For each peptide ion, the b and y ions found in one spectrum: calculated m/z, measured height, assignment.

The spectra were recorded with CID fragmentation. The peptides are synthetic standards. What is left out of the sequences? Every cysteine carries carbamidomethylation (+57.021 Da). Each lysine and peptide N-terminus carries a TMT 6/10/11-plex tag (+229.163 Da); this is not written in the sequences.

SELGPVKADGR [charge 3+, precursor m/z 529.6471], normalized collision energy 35
232.14[20] (y2)
446.24[4] (b2)
514.81[1] (y8^2)
559.33[2] (b3)
571.35[3] (y9^2)
585.37[3] (b7^2)
616.35[2] (b4)
620.89[2] (b8^2)
678.40[100] (b9^2)
706.91[4] (b10^2)

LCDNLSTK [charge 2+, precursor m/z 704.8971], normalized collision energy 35
343.25[15] (b1)
376.28[14] (y1)
477.32[14] (y2)
503.28[7] (b2)
564.36[28] (y3)
618.31[100] (b3)
677.44[10] (y4)
732.35[13] (b4)
791.48[97] (y5)
845.44[17] (b5)
906.51[13] (y6)
932.47[10] (b6)
1033.52[7] (b7)
1066.54[35] (y7)

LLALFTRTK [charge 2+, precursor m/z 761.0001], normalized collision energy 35
343.25[63] (b1)
367.74[1] (y4^2)
376.28[25] (y1)
441.27[1] (y5^2)
456.34[55] (b2)
477.32[25] (y2)
497.82[3] (y6^2)
522.84[7] (b7^2)
527.38[65] (b3)
533.33[4] (y7^2)
573.37[4] (b8^2)
589.88[19] (y8^2)
633.42[13] (y3)
640.46[55] (b4)
734.47[31] (y4)
787.53[18] (b5)
881.54[61] (y5)
888.58[9] (b6)
994.62[50] (y6)
1044.68[14] (b7)
1065.66[73] (y7)
1145.72[12] (b8)
1178.75[100] (y8)

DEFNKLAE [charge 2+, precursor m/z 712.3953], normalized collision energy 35
345.20[21] (b1)
474.24[16] (b2)
546.81[55] (b5^2)
603.35[100] (b6^2)
621.31[7] (b3)
638.87[90] (b7^2)
689.44[10] (y4)
735.35[7] (b4)
803.48[9] (y5)
950.55[18] (y6)
1079.59[21] (y7)
1092.61[1] (b5)

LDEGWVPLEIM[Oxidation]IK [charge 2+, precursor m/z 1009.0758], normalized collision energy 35
343.25[15] (b1)
376.28[13] (y1)
458.28[100] (b2)
489.36[13] (y2)
587.32[18] (b3)
636.40[10] (y3)
644.35[6] (b4)
687.41[6] (y9^2)
715.92[1] (y10^2)
749.48[13] (y4)
780.44[3] (y11^2)
830.42[29] (b5)
837.95[4] (y12^2)
878.52[11] (y5)
929.49[95] (b6)
991.61[36] (y6)
1026.55[3] (b7)
1088.66[69] (y7)
1139.63[13] (b8)
1187.73[10] (y8)
1268.67[19] (b9)
1373.81[2] (y9)
1381.76[12] (b10)
1430.83[15] (y10)
1528.79[5] (b11)
1559.87[43] (y11)
1641.88[7] (b12)
1674.90[12] (y12)

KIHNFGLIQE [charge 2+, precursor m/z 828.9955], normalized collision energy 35
276.12[1] (y2)
389.20[1] (y3)
535.79[4] (y9^2)
549.84[14] (b5^2)
559.31[2] (y5)
578.36[34] (b6^2)
587.43[10] (b1)
634.90[100] (b7^2)
691.44[98] (b8^2)
700.51[14] (b2)
706.38[2] (y6)
755.47[88] (b9^2)
820.42[19] (y7)
837.57[7] (b3)
951.61[8] (b4)
957.48[5] (y8)
1070.56[3] (y9)
1098.68[4] (b5)
1155.70[2] (b6)
1268.79[4] (b7)
1381.87[5] (b8)

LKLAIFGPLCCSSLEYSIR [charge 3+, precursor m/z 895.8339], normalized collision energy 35
288.20[1] (y2)
343.25[4] (b1)
350.76[12] (b2^2)
375.24[7] (y3)
407.30[21] (b3^2)
442.82[85] (b4^2)
477.75[1] (y8^2)
499.36[66] (b5^2)
538.30[27] (y4)
557.76[1] (y9^2)
572.90[72] (b6^2)
601.41[100] (b7^2)
637.78[8] (y10^2)
649.93[10] (b8^2)
667.34[18] (y5)
694.32[2] (y11^2)
700.51[6] (b2)
742.85[29] (y12^2)
771.36[23] (y13^2)
780.43[14] (y6)
786.49[31] (b10^2)
813.60[10] (b3)
844.89[16] (y14^2)
866.51[9] (b11^2)
867.46[29] (y7)
884.63[17] (b4)
901.43[3] (y15^2)
910.02[4] (b12^2)
936.95[3] (y16^2)
953.54[11] (b13^2)
954.49[34] (y8)
993.49[1] (y17^2)
997.72[33] (b5)
1010.08[6] (b14^2)
1074.60[34] (b15^2)
1114.52[40] (y9)
1144.79[34] (b6)
1156.13[14] (b16^2)
1172.12[5] (y18^2)
1199.65[8] (b17^2)
1201.81[38] (b7)
1256.19[5] (b18^2)
1274.55[43] (y10)
1387.63[9] (y11)
1411.94[5] (b9)
1484.69[28] (y12)
1541.71[32] (y13)
1571.97[1] (b10)
1688.78[18] (y14)
1801.86[3] (y15)
1872.90[1] (y16)

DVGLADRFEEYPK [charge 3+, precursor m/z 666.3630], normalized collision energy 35
237.17[3] (y2^2)
318.70[2] (y3^2)
345.20[21] (b1)
376.28[18] (y1)
444.27[7] (b2)
473.33[57] (y2)
478.77[18] (b7^2)
501.29[5] (b3)
552.31[6] (b8^2)
599.33[100] (y7^2)
614.37[15] (b4)
616.83[35] (b9^2)
636.39[31] (y3)
656.84[1] (y8^2)
681.35[29] (b10^2)
685.41[20] (b5)
692.36[5] (y9^2)
748.90[8] (y10^2)
762.88[19] (b11^2)
765.43[19] (y4)
777.41[14] (y11^2)
800.44[44] (b6)
811.41[4] (b12^2)
826.95[48] (y12^2)
894.48[5] (y5)
1041.55[10] (y6)
1232.65[1] (b9)
1361.69[2] (b10)
1496.79[1] (y10)
1524.75[4] (b11)